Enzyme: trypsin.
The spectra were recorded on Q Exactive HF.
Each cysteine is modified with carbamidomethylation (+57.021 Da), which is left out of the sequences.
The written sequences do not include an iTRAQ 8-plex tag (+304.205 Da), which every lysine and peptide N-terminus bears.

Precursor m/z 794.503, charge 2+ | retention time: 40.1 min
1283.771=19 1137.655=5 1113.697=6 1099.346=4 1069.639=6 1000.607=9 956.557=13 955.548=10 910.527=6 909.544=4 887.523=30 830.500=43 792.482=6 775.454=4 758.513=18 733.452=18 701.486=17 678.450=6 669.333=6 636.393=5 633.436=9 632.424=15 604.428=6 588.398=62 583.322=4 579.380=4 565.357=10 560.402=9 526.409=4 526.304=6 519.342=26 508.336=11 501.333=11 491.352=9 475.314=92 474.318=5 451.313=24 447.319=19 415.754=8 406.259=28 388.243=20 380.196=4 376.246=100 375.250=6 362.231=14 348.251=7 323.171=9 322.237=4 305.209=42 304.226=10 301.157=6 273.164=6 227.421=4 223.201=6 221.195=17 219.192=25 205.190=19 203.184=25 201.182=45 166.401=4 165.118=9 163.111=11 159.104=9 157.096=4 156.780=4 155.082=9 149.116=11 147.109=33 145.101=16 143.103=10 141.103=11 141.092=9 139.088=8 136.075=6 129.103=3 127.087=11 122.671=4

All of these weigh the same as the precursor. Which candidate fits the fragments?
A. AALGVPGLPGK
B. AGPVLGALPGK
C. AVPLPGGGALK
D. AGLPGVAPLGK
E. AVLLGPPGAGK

Answer: E

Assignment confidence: 99%
Identified fragments: 127.087 -> int. GP-CO, 155.082 -> int. GP, 305.209 -> whole tag, 323.171 -> int. PPGA, 348.251 -> a1+, 376.246 -> b1+, 415.754 -> y6++, 447.319 -> a2+, 451.313 -> y1+, 475.314 -> b2+, 508.336 -> y2+, 560.402 -> a3+, 579.380 -> y3+, 588.398 -> b3+, 636.393 -> y4+, 701.486 -> b4+, 733.452 -> y5+, 758.513 -> b5+, 830.500 -> y6+, 887.523 -> y7+, 1000.607 -> y8+, 1113.697 -> y9+